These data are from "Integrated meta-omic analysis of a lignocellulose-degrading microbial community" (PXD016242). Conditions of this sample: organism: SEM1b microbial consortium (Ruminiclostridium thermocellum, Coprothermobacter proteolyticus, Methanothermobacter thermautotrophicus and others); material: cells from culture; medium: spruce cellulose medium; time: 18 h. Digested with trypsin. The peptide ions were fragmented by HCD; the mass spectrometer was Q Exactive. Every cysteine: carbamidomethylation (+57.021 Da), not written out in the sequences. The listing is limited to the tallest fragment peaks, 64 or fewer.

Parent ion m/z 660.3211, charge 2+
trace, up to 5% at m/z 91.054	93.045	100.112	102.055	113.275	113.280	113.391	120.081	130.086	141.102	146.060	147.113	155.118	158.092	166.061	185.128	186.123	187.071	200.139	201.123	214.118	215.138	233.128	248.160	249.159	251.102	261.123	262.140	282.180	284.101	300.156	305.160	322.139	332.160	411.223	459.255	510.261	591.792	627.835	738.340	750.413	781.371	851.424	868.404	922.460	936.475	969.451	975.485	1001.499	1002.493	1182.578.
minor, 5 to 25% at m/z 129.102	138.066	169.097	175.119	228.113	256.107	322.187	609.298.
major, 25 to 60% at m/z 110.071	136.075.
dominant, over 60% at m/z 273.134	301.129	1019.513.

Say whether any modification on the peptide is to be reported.
No, none.

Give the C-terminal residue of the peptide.
Arginine, symbol R.

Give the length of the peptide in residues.
Residues: 11.

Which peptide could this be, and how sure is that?
1. HYPALEGTEFR, 99%

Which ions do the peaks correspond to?
273.134 a(2) | 1019.513 y(9) | 301.129 b(2) | 110.071 imm H | 136.075 imm Y | 322.187 y(2) | 609.298 y(5) | 175.119 y(1) | 169.097 internal-PA | 1182.578 y(10) | 510.261 y(9)^2 | 141.102 internal-PA-28 | 851.424 y(7) | 738.340 y(6) | 922.460 y(8) | 187.071 internal-EG | 1002.493 y(9)-17 | 411.223 internal-PALE | 120.081 imm F | 282.180 internal-PAL | 305.160 y(2)-17 | 1001.499 y(9)-18 | 233.128 internal-YP-28 | 261.123 internal-YP | 591.792 y(10)^2 | 158.092 y(1)-17 | 300.156 internal-LEG | 332.160 internal-YPA | 185.128 internal-AL | 102.055 imm E

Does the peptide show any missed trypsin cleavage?
None.

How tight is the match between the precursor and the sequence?
Error in ppm: -2.2 (calculated m/z 660.3226).

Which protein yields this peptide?
Coenzyme F420H(2) oxidase (fpaA, O27404, Methanothermobacter thermautotrophicus), residues 118 to 128.

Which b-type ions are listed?
b2.